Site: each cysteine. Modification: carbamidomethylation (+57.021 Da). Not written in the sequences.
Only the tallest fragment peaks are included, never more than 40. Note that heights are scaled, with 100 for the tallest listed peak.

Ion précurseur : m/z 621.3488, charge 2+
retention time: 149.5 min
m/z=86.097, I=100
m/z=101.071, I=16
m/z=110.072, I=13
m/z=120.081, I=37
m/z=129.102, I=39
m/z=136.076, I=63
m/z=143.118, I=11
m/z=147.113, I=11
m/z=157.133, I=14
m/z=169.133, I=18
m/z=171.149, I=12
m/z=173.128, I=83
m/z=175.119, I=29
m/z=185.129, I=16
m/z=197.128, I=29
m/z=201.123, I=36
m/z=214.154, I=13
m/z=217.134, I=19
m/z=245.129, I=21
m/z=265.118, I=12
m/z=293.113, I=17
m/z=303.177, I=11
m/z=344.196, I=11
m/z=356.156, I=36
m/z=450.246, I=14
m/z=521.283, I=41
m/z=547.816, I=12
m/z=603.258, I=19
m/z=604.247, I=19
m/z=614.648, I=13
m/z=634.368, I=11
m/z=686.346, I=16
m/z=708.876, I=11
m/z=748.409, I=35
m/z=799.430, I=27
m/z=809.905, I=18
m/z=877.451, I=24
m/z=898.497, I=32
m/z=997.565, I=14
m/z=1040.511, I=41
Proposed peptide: FPVVLDVNNPK
Estimated probability: 0.99
Modified residues: none | Formula: C58H92N14O16 | Monoisotopic mass: 1240.6816 Da | Mass error: +1.2 ppm | Matched intensity: 33% | Bonds covered: 6 of 10 | Neutral mass: 1240.683 Da | Order not shown by the fragments: D6-P10
Peak identities:
y1	147.113
y6	686.346
y7	799.430
y8	898.497
y9	997.565
y10++	547.816
b2	245.129
b3	344.196
y1-H2O	129.102
a2	217.134
immonium L/I	86.097
immonium F	120.081

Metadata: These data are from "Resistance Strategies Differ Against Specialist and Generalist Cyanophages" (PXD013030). Recorded for this sample: organism: Synechococcus; treatment: cyanophage infection. Digestion was done with trypsin. How were the spectra acquired? On Q Exactive, using HCD.